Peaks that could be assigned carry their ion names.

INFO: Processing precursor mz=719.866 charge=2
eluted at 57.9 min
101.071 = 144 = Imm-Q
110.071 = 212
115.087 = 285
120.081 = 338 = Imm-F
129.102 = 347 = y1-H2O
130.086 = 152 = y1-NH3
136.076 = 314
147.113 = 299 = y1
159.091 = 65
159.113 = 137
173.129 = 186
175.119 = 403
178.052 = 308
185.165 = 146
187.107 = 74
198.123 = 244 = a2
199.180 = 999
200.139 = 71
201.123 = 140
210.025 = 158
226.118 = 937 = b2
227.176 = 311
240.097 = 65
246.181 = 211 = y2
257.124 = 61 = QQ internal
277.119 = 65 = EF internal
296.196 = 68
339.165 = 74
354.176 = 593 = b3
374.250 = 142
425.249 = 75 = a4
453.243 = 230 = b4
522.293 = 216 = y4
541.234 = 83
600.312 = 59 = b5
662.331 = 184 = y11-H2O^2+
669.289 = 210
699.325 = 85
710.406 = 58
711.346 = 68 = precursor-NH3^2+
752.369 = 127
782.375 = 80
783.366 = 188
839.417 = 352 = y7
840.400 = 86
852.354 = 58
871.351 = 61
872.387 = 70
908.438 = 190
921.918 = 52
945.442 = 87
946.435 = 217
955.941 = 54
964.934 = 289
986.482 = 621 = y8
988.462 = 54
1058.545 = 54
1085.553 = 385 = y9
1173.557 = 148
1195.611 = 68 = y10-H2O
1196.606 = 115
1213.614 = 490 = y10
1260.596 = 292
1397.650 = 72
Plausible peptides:
* PQQVFSTEFEVK (very strong)
Monoisotopic mass: 1437.7140 Da | Intensity explained: 47% | Bonds covered: 7 of 11 | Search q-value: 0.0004 | Measured neutral mass: 1437.717 Da | Specificity: one end was not made by the enzyme | Stretches of unproven order: P1-Q2, S6-E8, F9-E10

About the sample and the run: Species: Homo sapiens. Protease used: trypsin. Spectra were acquired on Q Exactive HF.